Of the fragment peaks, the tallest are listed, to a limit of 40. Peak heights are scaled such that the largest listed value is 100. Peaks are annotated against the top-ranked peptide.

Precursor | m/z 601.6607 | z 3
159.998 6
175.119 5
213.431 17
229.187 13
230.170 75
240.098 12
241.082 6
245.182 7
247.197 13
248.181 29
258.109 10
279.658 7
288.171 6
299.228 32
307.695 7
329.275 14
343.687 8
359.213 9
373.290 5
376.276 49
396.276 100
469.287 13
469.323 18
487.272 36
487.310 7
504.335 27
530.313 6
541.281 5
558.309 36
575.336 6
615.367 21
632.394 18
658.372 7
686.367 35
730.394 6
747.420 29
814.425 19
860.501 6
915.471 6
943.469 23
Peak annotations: 376.276 y1, 504.335 y2, 632.394 y3, 747.420 y4, 860.501 y5, 359.213 b1, 487.272 b2, 558.309 b3, 686.367 b4, 814.425 b5, 943.469 b6, 487.310 y2-NH3, 615.367 y3-NH3, 730.394 y4-NH3, 541.281 b3-NH3, 530.313 a3, 658.372 a4, 915.471 a6, 240.098 int. QE-H2O, 258.109 int. QE, 230.170 whole tag
Sequence: [+229.1629]-EQAQQEIDQQK[+229.1629]
ID confidence: 99%
Mods: a TMT 6/10/11-plex tag on the N-terminus and a TMT 6/10/11-plex tag on K11
Precursor mass error: +1.5 ppm
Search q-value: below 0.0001
Source protein: ATP synthase subunit b' (atpF2, Q31RF4)
Stretches of unproven order: none

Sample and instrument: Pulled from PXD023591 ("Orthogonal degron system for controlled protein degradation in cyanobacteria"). Derived from Synechococcus elongatus PCC 7942 = FACHB-805. Conditions of this sample: strain: PCC 7942; method: TMT labelling, nanoLC-MS/MS Q Exactive HF-X, HCD DDA; mixed conditions: uninduced, 2 h induced, 4 h induced degron system (3 replicates each). For digestion, trypsin was used.